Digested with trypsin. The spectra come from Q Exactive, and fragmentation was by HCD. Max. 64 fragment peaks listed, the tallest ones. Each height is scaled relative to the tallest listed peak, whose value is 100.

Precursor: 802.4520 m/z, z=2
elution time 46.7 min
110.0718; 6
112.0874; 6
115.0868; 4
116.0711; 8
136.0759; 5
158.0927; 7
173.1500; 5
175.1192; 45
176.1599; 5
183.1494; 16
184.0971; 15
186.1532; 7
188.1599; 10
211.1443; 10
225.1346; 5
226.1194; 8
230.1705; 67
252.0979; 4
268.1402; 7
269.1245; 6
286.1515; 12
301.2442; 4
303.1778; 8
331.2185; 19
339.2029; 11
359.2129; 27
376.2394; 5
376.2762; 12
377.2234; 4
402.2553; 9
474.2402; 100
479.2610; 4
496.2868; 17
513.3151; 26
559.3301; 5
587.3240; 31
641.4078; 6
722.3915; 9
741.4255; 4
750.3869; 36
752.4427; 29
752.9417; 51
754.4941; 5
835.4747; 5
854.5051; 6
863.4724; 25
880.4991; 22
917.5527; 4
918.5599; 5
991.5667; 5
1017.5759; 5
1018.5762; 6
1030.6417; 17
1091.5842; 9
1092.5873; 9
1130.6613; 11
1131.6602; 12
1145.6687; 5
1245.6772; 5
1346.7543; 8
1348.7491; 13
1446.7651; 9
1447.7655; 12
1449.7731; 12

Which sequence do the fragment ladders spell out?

The 2+ precursor at m/z 802.4520 corresponds to a neutral mass of 1602.889 Da.

y series, C-terminal end first, starting from the mass of water plus a proton (19.018):
y1 175.1192: +156.1014 = R
y2 303.1778: +128.0586 = Q
y4 513.3151: +210.1373 = a gap that fits L/I + P (order open)
y? 741.4255: +228.1104 = a gap that fits D + L/I, or E + V, or M + P (order open)
y? 854.5051: +113.0796 = L/I
y? 1017.5759: +163.0708 = Y
y? 1130.6613: +113.0854 = L/I
y? 1245.6772: +115.0159 = D
Last y ion to MH+: 358.22 = E with the terminal +229.16

b fragments, read from the N-terminus, starting with one proton (1.007):
b1 359.2129: +358.2056 = E with the terminal +229.16
b2 474.2402: +115.0273 = D
b3 587.3240: +113.0838 = L/I
b4 750.3869: +163.0629 = Y
b5 863.4724: +113.0855 = L/I
b? 1091.5842: +228.1118 = a gap that fits D + L/I, or E + V, or M + P (order open)

These singly charged ions give only part of the sequence: [+229.1629]-EDLYL<gap 228.1118><gap 210.1373>QR. L stands for leucine or isoleucine, which have the same mass.

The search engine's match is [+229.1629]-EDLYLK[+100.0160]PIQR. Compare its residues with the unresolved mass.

The gap of 228.1118 is K[+100.0160], calculated 228.111.
The gap of 210.1373 is PI, calculated 210.137.
The whole peptide comes to 1602.882 Da, against 1602.889 measured.

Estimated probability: 90%
Interpreted peaks:
mz,ion
112.0874,imm. R-NH3
136.0759,imm. Y
158.0927,y1-NH3
175.1192,y1
183.1494,int PI-CO
211.1443,int PI
230.1705,whole tag
286.1515,y2-NH3
303.1778,y2
331.2185,a1
339.2029,int PIQ
359.2129,b1
474.2402,b2
496.2868,y4-NH3
513.3151,y4
559.3301,a3
587.3240,b3
722.3915,a4
741.4255,y5
750.3869,b4
835.4747,a5
854.5051,y6
863.4724,b5
1017.5759,y7
1018.5762,y7 13C
1091.5842,b6
1092.5873,b6 13C
1130.6613,y8
1131.6602,y8 13C
1245.6772,y9